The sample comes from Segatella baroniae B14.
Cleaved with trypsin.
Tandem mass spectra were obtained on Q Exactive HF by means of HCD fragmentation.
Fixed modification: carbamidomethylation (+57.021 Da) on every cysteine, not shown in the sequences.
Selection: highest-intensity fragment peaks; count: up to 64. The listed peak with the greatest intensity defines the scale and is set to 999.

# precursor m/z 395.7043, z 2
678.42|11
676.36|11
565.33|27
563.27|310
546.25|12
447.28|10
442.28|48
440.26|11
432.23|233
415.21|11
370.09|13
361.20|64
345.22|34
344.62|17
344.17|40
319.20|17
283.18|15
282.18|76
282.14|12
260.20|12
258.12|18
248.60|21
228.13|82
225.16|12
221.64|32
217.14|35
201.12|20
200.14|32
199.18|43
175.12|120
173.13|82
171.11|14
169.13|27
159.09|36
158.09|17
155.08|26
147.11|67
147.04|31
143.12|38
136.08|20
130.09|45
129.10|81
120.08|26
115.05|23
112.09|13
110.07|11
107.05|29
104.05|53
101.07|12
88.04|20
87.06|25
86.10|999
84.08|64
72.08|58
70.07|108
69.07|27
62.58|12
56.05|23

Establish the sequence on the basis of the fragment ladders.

A neutral mass of 789.394 Da follows from the precursor at m/z 395.7043 with charge 2+.

y series, read from the C-terminus, beginning at water plus a proton (19.018):
y1 175.12: +156.10 = R
y2 361.20: +186.08 = W
y3 432.23: +71.03 = A
y4 563.27: +131.04 = M
y5 676.36: +113.09 = L/I
Interval from the last y ion to the full peptide (MH+): 114.04 = a mass that would fit N, or G + G

The b series is read from the N-terminus and starts from a proton (1.007):
b? 115.05: +114.04 = a mass that would fit N, or G + G
b? 228.13: +113.08 = L/I

The steps fix [gap 114.04]LMAWR, where a mass stands for residues that they leave open. Mass does not tell L from I, so L stands for either.

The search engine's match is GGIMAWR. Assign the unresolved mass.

- GG: calculated 114.043, observed 114.04
Calculated mass 789.396 Da; observed 789.394 Da.

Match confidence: confident
Annotation: 86.10 [imm. L/I]; 87.06 [a2]; 104.05 [imm. M]; 112.09 [imm. R-NH3]; 115.05 [b2]; 143.12 [int(GI-CO)]; 158.09 [y1-NH3]; 159.09 [imm. W]; 171.11 [int(GI)]; 175.12 [y1]; 200.14 [a3]; 228.13 [b3]; 282.14 [y4^2]; 344.17 [y2-NH3]; 361.20 [y2]; 415.21 [y3-NH3]; 432.23 [y3]; 546.25 [y4-NH3]; 563.27 [y4]; 676.36 [y5]